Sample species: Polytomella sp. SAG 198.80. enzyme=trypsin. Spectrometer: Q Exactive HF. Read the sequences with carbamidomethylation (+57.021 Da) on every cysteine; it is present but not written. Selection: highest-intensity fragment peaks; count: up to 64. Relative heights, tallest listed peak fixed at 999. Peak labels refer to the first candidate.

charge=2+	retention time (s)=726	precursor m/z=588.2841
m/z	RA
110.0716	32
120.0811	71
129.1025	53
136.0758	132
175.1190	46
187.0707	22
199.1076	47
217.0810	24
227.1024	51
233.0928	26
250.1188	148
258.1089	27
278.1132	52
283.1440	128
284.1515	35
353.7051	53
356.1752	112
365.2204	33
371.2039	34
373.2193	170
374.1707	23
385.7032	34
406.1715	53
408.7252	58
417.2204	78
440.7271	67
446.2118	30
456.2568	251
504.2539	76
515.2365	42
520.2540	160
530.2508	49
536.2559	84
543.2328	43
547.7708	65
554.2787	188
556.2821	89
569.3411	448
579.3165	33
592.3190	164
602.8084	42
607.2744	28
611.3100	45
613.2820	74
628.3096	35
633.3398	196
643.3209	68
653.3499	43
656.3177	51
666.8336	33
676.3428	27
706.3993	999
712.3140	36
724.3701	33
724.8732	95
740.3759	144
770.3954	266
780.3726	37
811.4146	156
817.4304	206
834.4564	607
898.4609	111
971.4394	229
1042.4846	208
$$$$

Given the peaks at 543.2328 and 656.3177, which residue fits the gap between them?
The gap is 113.0849, which matches leucine or isoleucine (L/I), residue mass 113.0841.

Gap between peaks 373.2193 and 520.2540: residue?
A residue mass of 147.0354, that of methionine (M) with oxidation, matches the observed gap of 147.0347.

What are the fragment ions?
175.12: y1 +R, 373.22: y3 +PT, 520.25: y4 +M[Oxidation], 633.34: y5 +L, 770.40: y6 +H, 385.70: y6++, 898.46: y7 +Q, 278.11: b2 +NY, 406.17: b3 +Q, 543.23: b4 +H, 656.32: b5 +L, 456.26: y4-CH4SO, 569.34: y5-CH4SO, 706.40: y6-CH4SO, 353.71: y6-CH4SO++, 834.46: y7-CH4SO, 440.73: y7-H2O++, 250.12: a2, 515.24: a4, 556.28: prec-CH4SO++, 110.07: imm. H, 136.08: imm. Y

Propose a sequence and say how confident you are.
NYQHLM[Oxidation]PTR (almost certain)

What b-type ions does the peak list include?
b2, b3, b4 and b5.

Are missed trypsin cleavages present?
Missed sites: 0.